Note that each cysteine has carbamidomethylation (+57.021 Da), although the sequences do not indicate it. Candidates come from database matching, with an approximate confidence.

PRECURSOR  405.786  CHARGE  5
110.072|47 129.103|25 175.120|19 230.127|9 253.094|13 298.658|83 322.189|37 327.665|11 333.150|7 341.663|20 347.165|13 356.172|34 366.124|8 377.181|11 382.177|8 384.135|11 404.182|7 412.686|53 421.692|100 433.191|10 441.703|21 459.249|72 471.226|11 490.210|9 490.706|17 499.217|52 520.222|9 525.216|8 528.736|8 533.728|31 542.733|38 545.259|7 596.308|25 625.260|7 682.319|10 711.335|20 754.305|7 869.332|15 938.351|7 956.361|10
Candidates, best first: {"KSEEAHAEDSVMDHHFR": 0.99}
PTMs: none
Theoretical neutral mass: 2023.8806 Da
Intensity explained: 86%
From protein: SERPINE1 mRNA-binding protein 1 (SERBP1, Q8NC51)
Protein positions: 329-345
Organism: Homo sapiens
Precursor neutral mass: 2023.894 Da
Residues whose order the peaks leave open: K1-A5
Annotation: immonium H 110.072, y1+ 175.120, y3++ 230.127, int(DH) 253.094, y4++ 298.658, y2+ 322.189, b9+++ 333.150, b6++ 341.663, y5-H2O++ 347.165, y5++ 356.172, b7++ 377.181, int(MDH) 384.135, y6-H2O++ 412.686, y6++ 421.692, b8-NH3++ 433.191, b8++ 441.703, y3+ 459.249, y7++ 471.226, b9-H2O++ 490.210, b9-NH3++ 490.706, b9++ 499.217, b10-H2O++ 533.728, b10++ 542.733, b5+ 545.259, y4+ 596.308, b6+ 682.319, y5+ 711.335

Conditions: This one is from Homo sapiens. Fragmentation mode: HCD.